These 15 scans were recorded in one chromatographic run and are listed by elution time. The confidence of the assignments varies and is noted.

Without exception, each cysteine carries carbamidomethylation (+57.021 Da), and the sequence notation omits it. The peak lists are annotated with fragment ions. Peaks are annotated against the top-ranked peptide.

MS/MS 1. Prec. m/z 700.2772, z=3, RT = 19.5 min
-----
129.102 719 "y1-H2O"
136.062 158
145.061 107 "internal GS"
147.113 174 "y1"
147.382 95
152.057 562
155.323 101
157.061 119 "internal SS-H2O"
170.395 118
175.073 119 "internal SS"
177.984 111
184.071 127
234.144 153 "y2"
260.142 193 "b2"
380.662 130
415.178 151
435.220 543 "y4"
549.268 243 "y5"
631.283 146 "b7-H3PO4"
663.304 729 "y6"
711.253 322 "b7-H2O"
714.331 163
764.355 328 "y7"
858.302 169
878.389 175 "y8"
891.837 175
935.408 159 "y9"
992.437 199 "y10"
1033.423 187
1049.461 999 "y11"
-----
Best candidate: KMS(ph)GGSTM(ox)SSGGGNTNNSNSK
Confidence in the match: likely, 65%
Other contenders: KMSGGS(ph)TM(ox)SSGGGNTNNSNSK, unlikely, 20%; KMSGGST(ph)M(ox)SSGGGNTNNSNSK, unlikely, 5%
Positional isomers that this scan does not fully resolve.
Organism: Homo sapiens

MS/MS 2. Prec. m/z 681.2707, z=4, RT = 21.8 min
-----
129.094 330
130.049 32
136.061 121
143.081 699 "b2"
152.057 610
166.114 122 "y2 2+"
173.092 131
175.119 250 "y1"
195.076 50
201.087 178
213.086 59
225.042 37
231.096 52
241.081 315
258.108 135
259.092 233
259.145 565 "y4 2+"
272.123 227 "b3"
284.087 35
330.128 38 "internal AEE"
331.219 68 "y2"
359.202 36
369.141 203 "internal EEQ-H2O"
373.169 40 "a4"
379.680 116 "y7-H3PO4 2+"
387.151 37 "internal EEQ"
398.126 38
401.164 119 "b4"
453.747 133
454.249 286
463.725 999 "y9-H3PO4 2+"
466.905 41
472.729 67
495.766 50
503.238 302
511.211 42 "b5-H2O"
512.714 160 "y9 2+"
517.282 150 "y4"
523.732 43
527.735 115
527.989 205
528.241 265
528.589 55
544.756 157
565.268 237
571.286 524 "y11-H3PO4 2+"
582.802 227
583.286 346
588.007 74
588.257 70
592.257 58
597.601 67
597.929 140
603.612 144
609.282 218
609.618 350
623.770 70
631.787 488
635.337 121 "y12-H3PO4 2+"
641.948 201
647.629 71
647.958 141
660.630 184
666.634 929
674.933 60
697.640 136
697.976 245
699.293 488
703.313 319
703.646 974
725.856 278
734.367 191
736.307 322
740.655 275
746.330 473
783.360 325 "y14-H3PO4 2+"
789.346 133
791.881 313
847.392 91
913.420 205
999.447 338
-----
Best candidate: AAEEQGDDQDS(ph)EKSKPAGS(ph)DGERR
Confidence in the match: probable, 85%
Other contenders: AAEEQGDDQDS(ph)EKS(ph)KPAGSDGERR, unlikely, 5%
Positional isomers that this scan does not fully resolve.
Calculated monoisotopic mass: 2721.0553 Da; Explained intensity: 27%; Backbone bonds with an ion: 7 of 23; Organism: Homo sapiens

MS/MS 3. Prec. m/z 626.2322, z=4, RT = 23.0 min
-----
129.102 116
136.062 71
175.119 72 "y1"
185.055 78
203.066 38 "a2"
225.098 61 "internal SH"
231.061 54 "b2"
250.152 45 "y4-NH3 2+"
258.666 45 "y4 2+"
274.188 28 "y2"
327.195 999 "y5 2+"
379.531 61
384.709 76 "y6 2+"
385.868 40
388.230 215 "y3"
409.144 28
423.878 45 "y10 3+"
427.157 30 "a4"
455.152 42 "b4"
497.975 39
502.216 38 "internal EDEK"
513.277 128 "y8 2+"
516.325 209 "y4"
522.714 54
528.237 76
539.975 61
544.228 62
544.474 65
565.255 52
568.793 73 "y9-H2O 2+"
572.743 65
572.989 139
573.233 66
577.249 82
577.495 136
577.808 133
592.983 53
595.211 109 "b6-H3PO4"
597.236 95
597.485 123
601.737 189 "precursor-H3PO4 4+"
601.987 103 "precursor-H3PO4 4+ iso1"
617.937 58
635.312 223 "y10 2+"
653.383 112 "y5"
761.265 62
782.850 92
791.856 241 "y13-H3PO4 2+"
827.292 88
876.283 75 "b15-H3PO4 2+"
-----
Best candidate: DDSHS(ph)AEDS(ph)EDEKEDHKNVR
Confidence in the match: probable, 90%
Other contenders: DDS(ph)HSAEDS(ph)EDEKEDHKNVR, unlikely, 10%
Positional isomers that this scan does not fully resolve.
Calculated monoisotopic mass: 2500.9017 Da; Explained intensity: 62%; Backbone bonds with an ion: 10 of 19; Organism: Homo sapiens

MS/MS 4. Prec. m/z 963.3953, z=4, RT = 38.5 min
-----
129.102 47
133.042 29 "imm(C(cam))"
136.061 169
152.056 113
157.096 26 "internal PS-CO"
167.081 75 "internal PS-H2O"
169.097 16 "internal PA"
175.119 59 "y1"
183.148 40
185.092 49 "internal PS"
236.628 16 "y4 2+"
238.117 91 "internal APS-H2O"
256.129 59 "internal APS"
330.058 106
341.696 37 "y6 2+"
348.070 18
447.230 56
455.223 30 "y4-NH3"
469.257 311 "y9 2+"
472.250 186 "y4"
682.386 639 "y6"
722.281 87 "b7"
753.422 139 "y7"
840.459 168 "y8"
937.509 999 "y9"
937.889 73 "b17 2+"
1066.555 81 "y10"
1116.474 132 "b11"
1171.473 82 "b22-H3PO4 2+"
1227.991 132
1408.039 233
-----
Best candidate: GDNPNSHPEPAPSCEREPS(ph)GDENCAEPSAPLPAER
Confidence in the match: likely, 70%
Other contenders: GDNPNSHPEPAPS(ph)CEREPSGDENCAEPSAPLPAER, unlikely, 20%
Positional isomers that this scan does not fully resolve.
Organism: Homo sapiens

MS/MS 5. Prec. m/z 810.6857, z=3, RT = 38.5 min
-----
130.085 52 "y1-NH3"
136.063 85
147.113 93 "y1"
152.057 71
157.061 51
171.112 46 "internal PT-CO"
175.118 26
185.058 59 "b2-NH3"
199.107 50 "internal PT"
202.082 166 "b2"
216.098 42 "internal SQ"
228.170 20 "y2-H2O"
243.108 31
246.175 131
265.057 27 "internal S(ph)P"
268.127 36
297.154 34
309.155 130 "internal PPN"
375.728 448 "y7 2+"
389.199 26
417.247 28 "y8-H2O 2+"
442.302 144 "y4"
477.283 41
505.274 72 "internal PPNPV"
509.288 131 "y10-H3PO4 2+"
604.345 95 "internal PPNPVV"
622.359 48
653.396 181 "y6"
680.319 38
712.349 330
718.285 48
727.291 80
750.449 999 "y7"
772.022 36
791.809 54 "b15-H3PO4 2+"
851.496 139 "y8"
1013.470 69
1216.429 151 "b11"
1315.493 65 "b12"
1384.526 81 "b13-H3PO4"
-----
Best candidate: SNSQSDSHDEEVS(ph)PTPPNPVVK
Confidence in the match: probable, 90%
Calculated monoisotopic mass: 2429.0384 Da; Explained intensity: 73%; Backbone bonds with an ion: 8 of 21; Organism: Homo sapiens

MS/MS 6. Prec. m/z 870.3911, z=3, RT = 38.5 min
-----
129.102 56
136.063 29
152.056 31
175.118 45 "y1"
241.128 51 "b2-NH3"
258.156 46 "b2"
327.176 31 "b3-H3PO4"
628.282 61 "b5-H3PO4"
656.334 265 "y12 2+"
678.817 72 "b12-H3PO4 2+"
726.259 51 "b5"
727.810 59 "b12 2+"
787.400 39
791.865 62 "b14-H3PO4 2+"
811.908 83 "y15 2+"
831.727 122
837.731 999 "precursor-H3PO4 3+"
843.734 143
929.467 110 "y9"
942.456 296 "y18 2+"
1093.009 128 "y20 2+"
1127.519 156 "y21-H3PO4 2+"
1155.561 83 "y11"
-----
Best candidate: TRS(ph)WDSSSPVDRPEPEAASPTTR
Confidence in the match: probable, 90%
Calculated monoisotopic mass: 2608.1555 Da; Explained intensity: 86%; Backbone bonds with an ion: 8 of 22; Organism: Homo sapiens

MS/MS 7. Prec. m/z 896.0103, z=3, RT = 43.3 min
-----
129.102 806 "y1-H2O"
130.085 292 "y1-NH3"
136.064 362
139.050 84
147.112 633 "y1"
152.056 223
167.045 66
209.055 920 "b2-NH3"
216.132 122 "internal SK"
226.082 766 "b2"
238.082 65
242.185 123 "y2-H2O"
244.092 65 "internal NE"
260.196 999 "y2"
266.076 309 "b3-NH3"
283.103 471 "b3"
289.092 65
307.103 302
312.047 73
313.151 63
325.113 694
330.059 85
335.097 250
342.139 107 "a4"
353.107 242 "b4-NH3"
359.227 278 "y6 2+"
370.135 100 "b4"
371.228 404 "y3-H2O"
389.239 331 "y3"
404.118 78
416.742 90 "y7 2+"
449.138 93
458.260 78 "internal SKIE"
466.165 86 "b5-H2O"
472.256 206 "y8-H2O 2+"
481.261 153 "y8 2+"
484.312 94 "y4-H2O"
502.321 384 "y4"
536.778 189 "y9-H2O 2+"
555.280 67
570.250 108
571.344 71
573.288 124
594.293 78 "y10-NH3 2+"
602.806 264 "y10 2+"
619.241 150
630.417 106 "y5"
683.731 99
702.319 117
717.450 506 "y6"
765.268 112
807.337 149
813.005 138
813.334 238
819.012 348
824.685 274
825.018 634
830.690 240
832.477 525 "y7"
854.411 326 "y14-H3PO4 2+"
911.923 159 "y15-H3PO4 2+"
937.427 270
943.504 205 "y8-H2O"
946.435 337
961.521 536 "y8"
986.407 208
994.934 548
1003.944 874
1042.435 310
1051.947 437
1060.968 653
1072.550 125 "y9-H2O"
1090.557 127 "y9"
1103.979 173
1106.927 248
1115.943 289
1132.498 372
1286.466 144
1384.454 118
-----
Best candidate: (pyro)-QNGSNDS(ph)DRYS(ph)DNEEDSKIELK
Confidence in the match: probable, 95%
Calculated monoisotopic mass: 2685.0117 Da; Explained intensity: 52%; Backbone bonds with an ion: 13 of 21; Organism: Homo sapiens

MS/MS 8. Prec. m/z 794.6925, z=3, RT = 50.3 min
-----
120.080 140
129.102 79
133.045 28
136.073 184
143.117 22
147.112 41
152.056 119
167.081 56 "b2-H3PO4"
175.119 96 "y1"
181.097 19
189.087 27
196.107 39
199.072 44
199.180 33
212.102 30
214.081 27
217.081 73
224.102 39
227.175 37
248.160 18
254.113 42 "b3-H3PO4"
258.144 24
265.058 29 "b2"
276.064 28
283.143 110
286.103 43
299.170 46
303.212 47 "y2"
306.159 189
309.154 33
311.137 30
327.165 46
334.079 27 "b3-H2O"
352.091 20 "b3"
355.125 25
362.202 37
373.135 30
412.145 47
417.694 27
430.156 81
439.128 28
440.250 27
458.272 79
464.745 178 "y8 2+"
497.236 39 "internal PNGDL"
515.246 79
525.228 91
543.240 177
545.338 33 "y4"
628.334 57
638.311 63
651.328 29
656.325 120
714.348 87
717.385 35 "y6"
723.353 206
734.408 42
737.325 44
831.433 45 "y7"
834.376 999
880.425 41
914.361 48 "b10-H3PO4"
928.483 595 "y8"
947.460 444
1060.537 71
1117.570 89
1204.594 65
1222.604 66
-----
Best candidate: S(ph)PSMAQDSGASELLPNGDLEKR
Confidence in the match: probable, 90%
Calculated monoisotopic mass: 2381.0570 Da; Explained intensity: 22%; Backbone bonds with an ion: 8 of 21; Organism: Homo sapiens

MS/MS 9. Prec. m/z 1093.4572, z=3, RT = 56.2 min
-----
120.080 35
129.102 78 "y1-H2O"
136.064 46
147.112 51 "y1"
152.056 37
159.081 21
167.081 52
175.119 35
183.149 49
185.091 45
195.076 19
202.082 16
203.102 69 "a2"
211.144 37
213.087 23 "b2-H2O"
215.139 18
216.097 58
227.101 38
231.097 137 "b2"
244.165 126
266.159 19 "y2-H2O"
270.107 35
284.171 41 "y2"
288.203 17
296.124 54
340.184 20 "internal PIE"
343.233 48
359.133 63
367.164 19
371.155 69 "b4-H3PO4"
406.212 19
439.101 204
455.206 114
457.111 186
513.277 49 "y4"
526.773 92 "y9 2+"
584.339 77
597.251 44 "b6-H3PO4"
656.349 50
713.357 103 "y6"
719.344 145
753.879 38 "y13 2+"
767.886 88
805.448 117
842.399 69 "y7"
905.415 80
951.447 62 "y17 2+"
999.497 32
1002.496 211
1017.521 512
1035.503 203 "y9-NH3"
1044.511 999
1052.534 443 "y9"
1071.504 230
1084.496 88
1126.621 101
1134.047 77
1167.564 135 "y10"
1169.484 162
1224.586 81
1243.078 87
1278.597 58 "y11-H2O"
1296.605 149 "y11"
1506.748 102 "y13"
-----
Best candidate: TEAS(ph)PESMLS(ph)PSHGSNPIEDPLEAETQHK
Confidence in the match: possible, 55%
Other contenders: TEAS(ph)PES(ph)MLSPSHGSNPIEDPLEAETQHK, unlikely, 15%; TEAS(ph)PESMLSPS(ph)HGSNPIEDPLEAETQHK, unlikely, 10%
Positional isomers that this scan does not fully resolve.

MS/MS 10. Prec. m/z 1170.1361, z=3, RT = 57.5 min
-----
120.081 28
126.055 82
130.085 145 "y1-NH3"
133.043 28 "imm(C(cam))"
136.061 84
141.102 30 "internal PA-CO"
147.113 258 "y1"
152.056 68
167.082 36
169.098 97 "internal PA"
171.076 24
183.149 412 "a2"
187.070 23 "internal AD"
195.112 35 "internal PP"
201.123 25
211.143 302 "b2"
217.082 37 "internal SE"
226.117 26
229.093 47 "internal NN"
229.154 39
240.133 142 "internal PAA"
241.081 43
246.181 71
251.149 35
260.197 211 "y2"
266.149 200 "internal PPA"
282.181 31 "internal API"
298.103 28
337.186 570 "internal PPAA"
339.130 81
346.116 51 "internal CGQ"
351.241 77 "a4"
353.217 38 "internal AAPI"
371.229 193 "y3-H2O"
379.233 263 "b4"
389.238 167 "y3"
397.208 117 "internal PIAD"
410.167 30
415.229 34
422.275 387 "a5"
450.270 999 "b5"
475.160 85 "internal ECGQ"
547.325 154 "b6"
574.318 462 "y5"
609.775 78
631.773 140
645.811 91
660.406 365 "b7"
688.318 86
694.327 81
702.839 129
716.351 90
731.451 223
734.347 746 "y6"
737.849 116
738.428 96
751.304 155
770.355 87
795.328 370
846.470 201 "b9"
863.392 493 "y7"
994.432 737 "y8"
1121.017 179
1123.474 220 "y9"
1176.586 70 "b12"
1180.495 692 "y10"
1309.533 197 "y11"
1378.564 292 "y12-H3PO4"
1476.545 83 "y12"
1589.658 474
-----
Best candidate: LPPAAPIADSENNNSTMAS(ph)AS(ph)EGEMECGQELK
Confidence in the match: possible, 60%
Other contenders: LPPAAPIADSENNNST(ph)MASAS(ph)EGEMECGQELK, unlikely, 20%; LPPAAPIADSENNNS(ph)TMASAS(ph)EGEMECGQELK, unlikely, 15%
Positional isomers that this scan does not fully resolve.
Organism: Homo sapiens

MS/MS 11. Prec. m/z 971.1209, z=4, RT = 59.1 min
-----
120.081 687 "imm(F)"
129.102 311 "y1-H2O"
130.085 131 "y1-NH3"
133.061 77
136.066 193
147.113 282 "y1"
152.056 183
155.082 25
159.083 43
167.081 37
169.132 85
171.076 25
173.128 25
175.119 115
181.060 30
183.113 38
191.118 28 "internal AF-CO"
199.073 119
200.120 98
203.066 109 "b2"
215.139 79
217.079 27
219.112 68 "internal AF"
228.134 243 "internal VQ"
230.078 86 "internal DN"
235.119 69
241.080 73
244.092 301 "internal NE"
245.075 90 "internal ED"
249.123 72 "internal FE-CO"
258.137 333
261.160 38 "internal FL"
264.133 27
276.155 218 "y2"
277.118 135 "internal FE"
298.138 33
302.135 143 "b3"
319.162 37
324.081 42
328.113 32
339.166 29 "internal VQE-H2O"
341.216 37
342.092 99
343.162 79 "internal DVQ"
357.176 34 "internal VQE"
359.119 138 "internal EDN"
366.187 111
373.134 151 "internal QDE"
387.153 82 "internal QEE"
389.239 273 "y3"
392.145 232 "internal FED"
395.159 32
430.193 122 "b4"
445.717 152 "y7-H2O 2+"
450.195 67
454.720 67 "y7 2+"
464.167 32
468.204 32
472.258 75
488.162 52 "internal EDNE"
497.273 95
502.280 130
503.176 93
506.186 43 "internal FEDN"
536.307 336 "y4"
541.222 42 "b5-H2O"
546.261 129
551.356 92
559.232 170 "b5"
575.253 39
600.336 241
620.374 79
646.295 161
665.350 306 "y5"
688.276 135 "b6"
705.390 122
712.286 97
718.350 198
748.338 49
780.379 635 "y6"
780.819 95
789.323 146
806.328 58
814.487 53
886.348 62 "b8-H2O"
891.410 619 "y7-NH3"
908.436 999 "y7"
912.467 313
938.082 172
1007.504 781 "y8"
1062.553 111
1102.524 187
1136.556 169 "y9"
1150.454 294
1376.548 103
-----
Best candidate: SDVQEESEGS(ph)DTDDNKDS(ph)AAFEDNEVQDEFLEK
Confidence in the match: unlikely, 25%
Other contenders: SDVQEES(ph)EGS(ph)DTDDNKDSAAFEDNEVQDEFLEK, unlikely, 15%; SDVQEES(ph)EGSDTDDNKDS(ph)AAFEDNEVQDEFLEK, unlikely, 15%; SDVQEESEGS(ph)DT(ph)DDNKDSAAFEDNEVQDEFLEK, unlikely, 15%
Positional isomers that this scan does not fully resolve.

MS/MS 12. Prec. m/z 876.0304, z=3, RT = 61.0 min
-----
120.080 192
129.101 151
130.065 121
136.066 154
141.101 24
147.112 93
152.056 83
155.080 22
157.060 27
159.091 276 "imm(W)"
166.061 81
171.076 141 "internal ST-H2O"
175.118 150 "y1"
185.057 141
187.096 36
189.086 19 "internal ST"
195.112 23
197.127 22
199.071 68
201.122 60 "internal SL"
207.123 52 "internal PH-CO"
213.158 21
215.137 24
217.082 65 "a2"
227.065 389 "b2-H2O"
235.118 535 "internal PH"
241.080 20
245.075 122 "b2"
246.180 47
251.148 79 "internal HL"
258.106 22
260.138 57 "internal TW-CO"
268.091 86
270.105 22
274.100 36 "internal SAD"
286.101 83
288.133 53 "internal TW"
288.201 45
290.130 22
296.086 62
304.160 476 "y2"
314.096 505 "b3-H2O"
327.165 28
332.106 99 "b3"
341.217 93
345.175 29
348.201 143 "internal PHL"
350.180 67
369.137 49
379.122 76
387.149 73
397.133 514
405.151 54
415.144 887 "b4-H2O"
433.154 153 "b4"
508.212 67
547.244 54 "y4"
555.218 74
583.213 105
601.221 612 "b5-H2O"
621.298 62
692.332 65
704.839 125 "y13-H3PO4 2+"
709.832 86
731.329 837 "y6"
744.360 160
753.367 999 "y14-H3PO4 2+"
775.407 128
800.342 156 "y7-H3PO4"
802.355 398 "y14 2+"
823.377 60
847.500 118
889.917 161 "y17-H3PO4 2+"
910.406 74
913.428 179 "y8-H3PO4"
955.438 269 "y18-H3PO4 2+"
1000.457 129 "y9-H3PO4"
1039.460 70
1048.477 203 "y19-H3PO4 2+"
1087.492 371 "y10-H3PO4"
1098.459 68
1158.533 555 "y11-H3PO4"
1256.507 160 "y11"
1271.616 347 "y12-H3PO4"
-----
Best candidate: (ac)-SDSTWMSADPHLASSLS(ph)PSQDER
Confidence in the match: confident, 99%
Calculated monoisotopic mass: 2625.0690 Da; Explained intensity: 72%; Backbone bonds with an ion: 9 of 22; Organism: Homo sapiens

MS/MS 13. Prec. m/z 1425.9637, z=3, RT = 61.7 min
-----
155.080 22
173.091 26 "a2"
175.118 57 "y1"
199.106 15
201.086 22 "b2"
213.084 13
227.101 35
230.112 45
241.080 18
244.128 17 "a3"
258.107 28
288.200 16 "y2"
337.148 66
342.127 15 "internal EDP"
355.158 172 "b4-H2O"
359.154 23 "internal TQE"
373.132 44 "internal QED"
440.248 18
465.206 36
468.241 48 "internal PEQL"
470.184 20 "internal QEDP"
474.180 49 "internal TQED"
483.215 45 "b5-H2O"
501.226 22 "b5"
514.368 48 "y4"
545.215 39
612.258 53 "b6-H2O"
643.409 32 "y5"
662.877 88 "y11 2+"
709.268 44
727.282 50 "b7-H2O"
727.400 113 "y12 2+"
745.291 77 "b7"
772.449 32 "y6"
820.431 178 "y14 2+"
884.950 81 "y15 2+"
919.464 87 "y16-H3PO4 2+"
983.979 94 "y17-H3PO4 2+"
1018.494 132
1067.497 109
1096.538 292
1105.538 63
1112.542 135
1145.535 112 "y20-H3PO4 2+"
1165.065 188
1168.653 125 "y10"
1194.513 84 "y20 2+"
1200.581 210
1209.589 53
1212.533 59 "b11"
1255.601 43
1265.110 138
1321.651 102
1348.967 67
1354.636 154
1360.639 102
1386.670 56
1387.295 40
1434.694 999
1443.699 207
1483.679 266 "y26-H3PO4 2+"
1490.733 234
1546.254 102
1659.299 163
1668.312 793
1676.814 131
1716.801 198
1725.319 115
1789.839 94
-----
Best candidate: EAATQEDPEQLPELEAHGVS(ph)ES(ph)EGEERPVAEEEILLR
Confidence in the match: confident, 98%
Calculated monoisotopic mass: 4274.8781 Da; Explained intensity: 29%; Backbone bonds with an ion: 15 of 36; Organism: Homo sapiens

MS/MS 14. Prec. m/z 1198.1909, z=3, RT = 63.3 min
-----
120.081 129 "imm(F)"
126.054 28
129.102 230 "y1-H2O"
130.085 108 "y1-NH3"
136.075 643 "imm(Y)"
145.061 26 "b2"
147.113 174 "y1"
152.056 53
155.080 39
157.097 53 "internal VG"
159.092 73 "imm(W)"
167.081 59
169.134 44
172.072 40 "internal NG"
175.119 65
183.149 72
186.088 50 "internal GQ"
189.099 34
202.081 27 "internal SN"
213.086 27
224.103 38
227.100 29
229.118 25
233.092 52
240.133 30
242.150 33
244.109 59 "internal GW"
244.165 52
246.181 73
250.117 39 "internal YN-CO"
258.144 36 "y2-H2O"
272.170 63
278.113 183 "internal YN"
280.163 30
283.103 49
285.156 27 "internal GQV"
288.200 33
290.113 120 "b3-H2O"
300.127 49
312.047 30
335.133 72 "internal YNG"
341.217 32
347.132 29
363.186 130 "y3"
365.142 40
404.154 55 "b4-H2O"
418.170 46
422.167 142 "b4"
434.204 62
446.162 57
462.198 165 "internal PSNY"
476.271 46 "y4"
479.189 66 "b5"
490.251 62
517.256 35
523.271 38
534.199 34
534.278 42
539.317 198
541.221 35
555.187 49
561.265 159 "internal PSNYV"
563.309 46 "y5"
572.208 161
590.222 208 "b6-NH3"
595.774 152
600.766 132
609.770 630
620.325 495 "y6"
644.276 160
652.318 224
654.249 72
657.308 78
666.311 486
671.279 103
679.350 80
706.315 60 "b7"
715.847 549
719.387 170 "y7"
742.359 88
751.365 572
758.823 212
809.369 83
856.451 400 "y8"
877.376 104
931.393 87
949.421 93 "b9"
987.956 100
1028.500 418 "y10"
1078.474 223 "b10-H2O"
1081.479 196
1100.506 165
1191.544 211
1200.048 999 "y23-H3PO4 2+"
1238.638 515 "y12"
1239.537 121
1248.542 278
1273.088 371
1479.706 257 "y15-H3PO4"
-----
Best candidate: GSYNGQVGWFPSNYVTEEGDS(ph)PLGDHVGSLSEK
Confidence in the match: probable, 95%
Calculated monoisotopic mass: 3591.5468 Da; Explained intensity: 48%; Backbone bonds with an ion: 14 of 32; Organism: Homo sapiens

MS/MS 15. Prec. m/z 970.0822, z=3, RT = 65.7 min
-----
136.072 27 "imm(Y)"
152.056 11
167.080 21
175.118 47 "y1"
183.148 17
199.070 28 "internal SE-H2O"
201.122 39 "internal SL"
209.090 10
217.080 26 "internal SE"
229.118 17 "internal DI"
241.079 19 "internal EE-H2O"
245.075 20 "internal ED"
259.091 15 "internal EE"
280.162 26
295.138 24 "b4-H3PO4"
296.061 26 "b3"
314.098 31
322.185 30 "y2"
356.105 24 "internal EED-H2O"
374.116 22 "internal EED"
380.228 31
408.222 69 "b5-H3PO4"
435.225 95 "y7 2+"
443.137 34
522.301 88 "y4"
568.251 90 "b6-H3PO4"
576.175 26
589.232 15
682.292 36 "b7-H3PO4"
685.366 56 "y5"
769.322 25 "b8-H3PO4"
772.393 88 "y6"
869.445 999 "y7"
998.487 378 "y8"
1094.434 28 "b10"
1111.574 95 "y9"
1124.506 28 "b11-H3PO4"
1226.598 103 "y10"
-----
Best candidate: AGS(ph)PLCNSNLQDSEEDIEPSYSLFR
Confidence in the match: confident, 99%
Calculated monoisotopic mass: 2907.2270 Da; Explained intensity: 92%; Backbone bonds with an ion: 11 of 24; Organism: Homo sapiens

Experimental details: Sample species: Homo sapiens. Proteolysis was carried out with trypsin. The spectra were recorded on Q Exactive Plus.